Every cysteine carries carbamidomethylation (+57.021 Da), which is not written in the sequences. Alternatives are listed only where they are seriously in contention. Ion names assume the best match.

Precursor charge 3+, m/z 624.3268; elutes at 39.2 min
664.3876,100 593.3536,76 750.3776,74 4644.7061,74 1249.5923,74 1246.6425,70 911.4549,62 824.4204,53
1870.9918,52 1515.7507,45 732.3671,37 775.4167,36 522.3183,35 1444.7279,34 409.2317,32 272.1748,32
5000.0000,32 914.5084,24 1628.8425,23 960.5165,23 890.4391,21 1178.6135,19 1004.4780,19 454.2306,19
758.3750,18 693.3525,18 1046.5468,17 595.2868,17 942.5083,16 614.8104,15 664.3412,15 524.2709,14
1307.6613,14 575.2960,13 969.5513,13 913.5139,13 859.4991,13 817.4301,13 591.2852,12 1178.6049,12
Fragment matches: y2 +PR 272.1748 | y3 +H 409.2317 | y4 +I 522.3183 | y5 +A 593.3536 | y6 +A 664.3876 | y7 +C 824.4204 | y8 +S 911.4549 | y11 +GPI 1178.6135 | y12 +E 1307.6613 | y13 +H 1444.7279 | y14 +A 1515.7507 | y14^2+ 758.3750 | y15 +L 1628.8425 | b6 693.3525 | b7 +G 750.3776 | b9 +PI 960.5165 | b10^2+ +S 524.2709 | b7-H2O 732.3671 | b9-H2O 942.5083 | b11-H2O^2+ 595.2868
Leading candidate: ELLAHEGPISCAAIHPR (70%); alternatively EILAHEGPISCAAIHPR (30%)
Precursor neutral mass: 1869.959 Da

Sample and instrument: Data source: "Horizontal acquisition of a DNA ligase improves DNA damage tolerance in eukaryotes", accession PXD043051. The sample was prepared from Adineta vaga. Protease for the digest: trypsin. MS used: timsTOF Pro.